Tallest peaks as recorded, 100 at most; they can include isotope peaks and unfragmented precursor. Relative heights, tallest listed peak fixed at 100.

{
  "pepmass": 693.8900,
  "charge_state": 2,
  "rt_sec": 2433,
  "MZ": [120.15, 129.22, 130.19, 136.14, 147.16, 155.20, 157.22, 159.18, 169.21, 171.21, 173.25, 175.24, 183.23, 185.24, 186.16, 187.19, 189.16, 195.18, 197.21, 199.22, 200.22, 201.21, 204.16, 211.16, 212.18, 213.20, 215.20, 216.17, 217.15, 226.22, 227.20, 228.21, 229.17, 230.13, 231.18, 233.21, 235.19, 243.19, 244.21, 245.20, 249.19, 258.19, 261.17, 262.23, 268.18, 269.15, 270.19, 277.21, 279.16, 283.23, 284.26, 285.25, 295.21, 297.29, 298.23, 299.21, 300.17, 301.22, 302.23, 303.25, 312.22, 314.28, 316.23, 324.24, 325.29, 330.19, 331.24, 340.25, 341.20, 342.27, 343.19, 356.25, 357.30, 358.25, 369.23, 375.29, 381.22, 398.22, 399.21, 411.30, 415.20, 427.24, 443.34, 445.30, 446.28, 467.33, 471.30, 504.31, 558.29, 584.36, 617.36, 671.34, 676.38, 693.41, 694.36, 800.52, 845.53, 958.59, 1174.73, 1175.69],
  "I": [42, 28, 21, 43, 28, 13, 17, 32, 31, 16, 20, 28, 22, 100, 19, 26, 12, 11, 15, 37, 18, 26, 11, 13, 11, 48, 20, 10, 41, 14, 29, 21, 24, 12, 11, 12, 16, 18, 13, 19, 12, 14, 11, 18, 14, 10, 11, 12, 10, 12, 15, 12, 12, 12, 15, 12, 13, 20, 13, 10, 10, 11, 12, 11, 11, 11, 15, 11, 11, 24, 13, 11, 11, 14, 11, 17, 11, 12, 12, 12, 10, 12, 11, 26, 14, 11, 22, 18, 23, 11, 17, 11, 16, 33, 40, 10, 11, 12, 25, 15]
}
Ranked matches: {"IVSEIDIIEIDK": "99%"}
Mods: none; Formula: C62H107N13O22; Theoretical neutral mass: 1385.7654 Da; Bonds covered: 9 of 11; Protein: Periodic tryptophan protein 2 homolog (LOC551087, A0A7M7RA02); Location: 908-919; Species: Apis mellifera; Precursor neutral mass: 1385.765 Da
Peak identities: 129.22: y1-H2O+; 147.16: y1+; 185.24: a2+; 195.18: b2-H2O+; 213.20: b2+; 245.20: y2-NH3+; 262.23: y2+; 300.17: b3+; 358.25: y3-NH3+; 375.29: y3+; 411.30: b4-H2O+; 504.31: y4+; 617.36: y5+; 845.53: y7+; 958.59: y8+; 1174.73: y10+; 1175.69: y10+ 13C

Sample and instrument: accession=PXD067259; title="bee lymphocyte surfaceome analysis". The sample was sourced from Apis mellifera. Conditions of this sample: material: hemocytes; extract: cell-surface tryptic shaving peptides. Protein cleavage by trypsin. Mass spectrometer: Orbitrap Exploris 240. Fragmentation method: HCD. MS2 resolution: low (0.5 m/z tolerance).